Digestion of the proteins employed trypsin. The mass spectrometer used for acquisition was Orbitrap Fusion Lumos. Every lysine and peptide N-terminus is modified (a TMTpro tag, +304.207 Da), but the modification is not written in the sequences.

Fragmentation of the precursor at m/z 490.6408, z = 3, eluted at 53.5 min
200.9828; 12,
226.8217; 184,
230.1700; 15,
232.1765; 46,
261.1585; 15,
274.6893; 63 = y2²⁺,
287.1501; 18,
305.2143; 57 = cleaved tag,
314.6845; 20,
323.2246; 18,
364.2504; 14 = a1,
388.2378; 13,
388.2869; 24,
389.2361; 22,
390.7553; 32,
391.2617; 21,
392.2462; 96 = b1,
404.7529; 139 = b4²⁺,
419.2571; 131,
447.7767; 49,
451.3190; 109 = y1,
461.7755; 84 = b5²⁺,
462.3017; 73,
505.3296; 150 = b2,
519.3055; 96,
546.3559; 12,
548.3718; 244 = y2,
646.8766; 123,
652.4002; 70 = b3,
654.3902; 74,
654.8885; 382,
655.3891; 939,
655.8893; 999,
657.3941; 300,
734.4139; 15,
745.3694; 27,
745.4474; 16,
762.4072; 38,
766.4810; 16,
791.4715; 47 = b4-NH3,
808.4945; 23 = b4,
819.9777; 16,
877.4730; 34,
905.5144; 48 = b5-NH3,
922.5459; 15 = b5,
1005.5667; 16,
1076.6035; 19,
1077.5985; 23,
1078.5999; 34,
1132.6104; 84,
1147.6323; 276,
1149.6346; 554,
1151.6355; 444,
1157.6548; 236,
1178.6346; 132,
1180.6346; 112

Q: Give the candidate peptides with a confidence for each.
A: SLFRNPK [99%]

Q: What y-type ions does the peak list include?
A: y1 and y2.

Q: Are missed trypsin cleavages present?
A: Total missed: 1 (after R4).

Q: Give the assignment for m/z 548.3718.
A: The identity of the m/z 548.3718 peak is y2: the last 2 residues (PK), charge 1+.

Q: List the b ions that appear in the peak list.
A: b1, b2, b3, b4 and b5.